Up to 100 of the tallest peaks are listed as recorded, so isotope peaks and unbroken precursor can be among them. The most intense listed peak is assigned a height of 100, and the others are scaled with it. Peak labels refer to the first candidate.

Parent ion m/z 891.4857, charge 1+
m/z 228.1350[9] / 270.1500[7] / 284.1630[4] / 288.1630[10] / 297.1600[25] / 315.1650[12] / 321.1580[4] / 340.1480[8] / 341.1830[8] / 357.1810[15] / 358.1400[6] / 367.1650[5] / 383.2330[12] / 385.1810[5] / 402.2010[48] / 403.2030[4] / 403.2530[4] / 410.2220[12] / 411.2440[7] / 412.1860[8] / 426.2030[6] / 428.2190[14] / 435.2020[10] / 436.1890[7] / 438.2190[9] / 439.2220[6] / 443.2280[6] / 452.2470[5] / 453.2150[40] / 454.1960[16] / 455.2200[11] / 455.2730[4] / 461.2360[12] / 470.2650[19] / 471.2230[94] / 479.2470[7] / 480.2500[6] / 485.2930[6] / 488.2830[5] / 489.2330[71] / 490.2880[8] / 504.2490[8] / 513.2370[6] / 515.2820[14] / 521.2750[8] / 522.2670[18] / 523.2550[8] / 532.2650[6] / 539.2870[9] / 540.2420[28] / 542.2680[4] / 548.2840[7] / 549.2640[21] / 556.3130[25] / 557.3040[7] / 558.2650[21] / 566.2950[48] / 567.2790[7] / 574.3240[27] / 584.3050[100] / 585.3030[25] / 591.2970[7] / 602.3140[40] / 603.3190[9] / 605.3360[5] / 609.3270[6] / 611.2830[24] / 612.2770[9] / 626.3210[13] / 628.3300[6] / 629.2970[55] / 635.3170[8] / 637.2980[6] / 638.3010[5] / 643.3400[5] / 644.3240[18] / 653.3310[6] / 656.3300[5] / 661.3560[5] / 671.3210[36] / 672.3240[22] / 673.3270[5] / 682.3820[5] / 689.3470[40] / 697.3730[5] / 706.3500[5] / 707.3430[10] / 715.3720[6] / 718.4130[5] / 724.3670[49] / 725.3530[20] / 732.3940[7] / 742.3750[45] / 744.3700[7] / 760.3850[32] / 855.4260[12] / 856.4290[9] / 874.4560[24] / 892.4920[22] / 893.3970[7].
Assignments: 297.1600 int. SIN-H2O, 315.1650 int. SIN, 402.2010 b4, 403.2030 b4 isotope, 403.2530 y4, 461.2360 a5, 471.2230 b5-H2O, 489.2330 b5, 490.2880 y5, 574.3240 a6, 584.3050 b6-H2O, 585.3030 b6-H2O isotope, 602.3140 b6, 603.3190 b6 isotope, 661.3560 a7, 689.3470 b7, 732.3940 a8, 742.3750 b8-H2O, 760.3850 b8, 874.4560 precursor-NH3
Leading candidate: SSINSISAL
Conf.: probable
Alternative assignments: SNISSLSLA, unlikely
More than one sequence is compatible with the scan.
PTMs: none; Theoretical neutral mass: 890.4709 Da; Error: +8.4 ppm; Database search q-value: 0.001; From protein: UDP-glucose 6-dehydrogenase (UGDH, O60701); Taxon: Homo sapiens; Observed mass: 890.478 Da; Residues whose order the peaks leave open: S1-N4

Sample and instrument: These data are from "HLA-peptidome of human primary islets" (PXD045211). Species sampled: Homo sapiens. Recorded for this sample: material: pancreatic islets; clinical group: non-diabetic donor; treatment: none (untreated); extract: HLA class I-bound peptides (W6/32 immunoprecipitation). No protease step here; the peptides were measured undigested. Instrument for these spectra: timsTOF SCP.